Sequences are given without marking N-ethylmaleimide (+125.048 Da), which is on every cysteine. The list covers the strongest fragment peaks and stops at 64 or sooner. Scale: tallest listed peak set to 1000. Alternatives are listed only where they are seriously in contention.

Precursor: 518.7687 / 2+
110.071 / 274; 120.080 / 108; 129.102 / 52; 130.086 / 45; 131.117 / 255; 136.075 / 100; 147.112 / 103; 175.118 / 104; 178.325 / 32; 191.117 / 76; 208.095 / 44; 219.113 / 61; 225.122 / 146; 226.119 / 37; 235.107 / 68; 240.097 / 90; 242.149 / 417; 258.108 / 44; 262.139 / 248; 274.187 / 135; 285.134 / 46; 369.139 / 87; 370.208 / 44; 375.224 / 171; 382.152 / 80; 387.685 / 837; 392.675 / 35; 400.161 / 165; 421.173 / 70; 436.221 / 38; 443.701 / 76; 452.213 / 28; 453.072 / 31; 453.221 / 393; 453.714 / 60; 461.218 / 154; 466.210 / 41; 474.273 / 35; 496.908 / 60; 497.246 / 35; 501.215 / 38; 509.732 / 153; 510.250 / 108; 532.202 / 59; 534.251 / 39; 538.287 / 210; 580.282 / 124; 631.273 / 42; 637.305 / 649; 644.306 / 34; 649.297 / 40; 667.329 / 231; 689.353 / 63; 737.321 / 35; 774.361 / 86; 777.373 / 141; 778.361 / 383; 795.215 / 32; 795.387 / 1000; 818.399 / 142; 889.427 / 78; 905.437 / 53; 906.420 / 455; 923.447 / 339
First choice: IQQEYIDK - 0.99
Mass error: -0.8 ppm
Share of listed intensity explained: 53%
Backbone bonds with an ion: 7 of 7
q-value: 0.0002
Marked peaks: y1+ (147.112) | y2+ (262.139) | y3+ (375.224) | y4+ (538.287) | y5+ (667.329) | y6+ (795.387) | y7+ (923.447) | b2+ (242.149) | b3+ (370.208) | y1-H2O+ (129.102) | y1-NH3+ (130.086) | y6-H2O+ (777.373) | y6-NH3+ (778.361) | y7-H2O+ (905.437) | y7-NH3+ (906.420) | y7-H2O++ (453.221) | y7-NH3++ (453.714) | b2-NH3+ (225.122) | b5-H2O+ (644.306) | prec-NH3++ (510.250) | int. QE-H2O (240.097) | int. QE (258.108) | int. QEY (421.173) | int. QEYI (534.251) | Y immonium (136.075)
Probable co-eluting peptide: DFHGGSFGGR (2+, m/z 518.73): y1+ (175.118) | b3+ (400.161) | y6+ (580.282) | y7+ (637.305) | y8+ (774.361)

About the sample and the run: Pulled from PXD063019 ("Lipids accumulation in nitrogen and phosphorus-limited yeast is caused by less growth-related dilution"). Species in the dataset: Yarrowia lipolytica and Rhodotorula toruloides. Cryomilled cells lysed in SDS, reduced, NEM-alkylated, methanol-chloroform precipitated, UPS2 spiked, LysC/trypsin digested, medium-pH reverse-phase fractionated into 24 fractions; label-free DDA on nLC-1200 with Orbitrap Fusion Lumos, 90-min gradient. Experimental condition: strain: IFO0880; material: cells; method: label-free data-dependent acquisition, Orbitrap Fusion Lumos. The proteins were cleaved with trypsin. MS/MS fragmentation: HCD.